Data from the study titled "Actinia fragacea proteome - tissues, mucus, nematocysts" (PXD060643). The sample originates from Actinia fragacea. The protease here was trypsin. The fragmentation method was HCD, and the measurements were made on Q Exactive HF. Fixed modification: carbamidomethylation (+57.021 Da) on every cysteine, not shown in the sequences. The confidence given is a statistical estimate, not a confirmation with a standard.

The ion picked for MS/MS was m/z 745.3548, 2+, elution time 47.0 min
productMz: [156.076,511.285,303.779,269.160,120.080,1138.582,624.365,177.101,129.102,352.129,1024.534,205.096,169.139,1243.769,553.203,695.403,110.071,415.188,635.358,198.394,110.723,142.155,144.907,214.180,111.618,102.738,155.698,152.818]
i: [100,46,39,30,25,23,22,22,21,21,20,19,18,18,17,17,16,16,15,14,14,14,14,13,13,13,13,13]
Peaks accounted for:
- 156.076: y1 +H
- 269.160: y2 +I
- 511.285: y4 +LE
- 624.365: y5 +I
- 695.403: y6 +A
- 1024.534: y10
- 1138.582: y11 +N
- 205.096: b2 +GF
- 352.129: b3 +M[Oxidation]
- 553.203: b5 +NS
- 177.101: a2
- 110.071: H immonium
- 120.080: F immonium
Sequence: GFM[Oxidation]NSGGQAILEIH
Probability: 0.99
Not ruled out: none found
Modifications: oxidation on M3
Elemental formula: C64H100N18O21S
Theoretical neutral mass: 1488.7031 Da
Share of listed intensity explained: 61%
Bonds covered: 9 of 13
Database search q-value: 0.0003
Source protein: DELTA-actitoxin-Aeq1c (LOC116288142, A0A6P8H2W4)
Order not fixed by the main ion series: G1-F2, G6-Q8, L11-E12